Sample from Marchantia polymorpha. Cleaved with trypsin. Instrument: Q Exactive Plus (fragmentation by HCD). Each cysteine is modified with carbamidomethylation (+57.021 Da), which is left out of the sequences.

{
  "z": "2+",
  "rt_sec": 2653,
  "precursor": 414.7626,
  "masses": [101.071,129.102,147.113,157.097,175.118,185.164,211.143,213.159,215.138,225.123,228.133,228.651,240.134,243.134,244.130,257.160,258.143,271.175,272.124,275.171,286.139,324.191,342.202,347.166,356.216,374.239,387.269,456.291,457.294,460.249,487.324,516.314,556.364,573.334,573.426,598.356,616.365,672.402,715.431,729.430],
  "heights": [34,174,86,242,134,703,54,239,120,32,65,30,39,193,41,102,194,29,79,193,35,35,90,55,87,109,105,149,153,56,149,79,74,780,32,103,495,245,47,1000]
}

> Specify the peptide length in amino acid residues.
It has 7 residues.

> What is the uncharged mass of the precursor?
827.511 Da, the result of (m/z minus 1.00728) times 2.

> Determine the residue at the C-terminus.
K = lysine.

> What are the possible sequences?
VLELVQK (confidence 98%)

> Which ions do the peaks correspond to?
101.071 imm(Q); 129.102 y(1)-18; 147.113 y(1); 185.164 a(2); 213.159 b(2); 257.160 y(2)-18; 258.143 y(2)-17; 275.171 y(2); 324.191 b(3)-18; 342.202 b(3); 356.216 internal LEL; 374.239 y(3); 487.324 y(4); 598.356 y(5)-18; 616.365 y(5)
Another precursor seems to contribute: VGVGEVIR (2+), giving 157.097 b(2); 175.118 y(1); 387.269 y(3); 516.314 y(4); 573.334 y(5); 672.402 y(6); 729.430 y(7)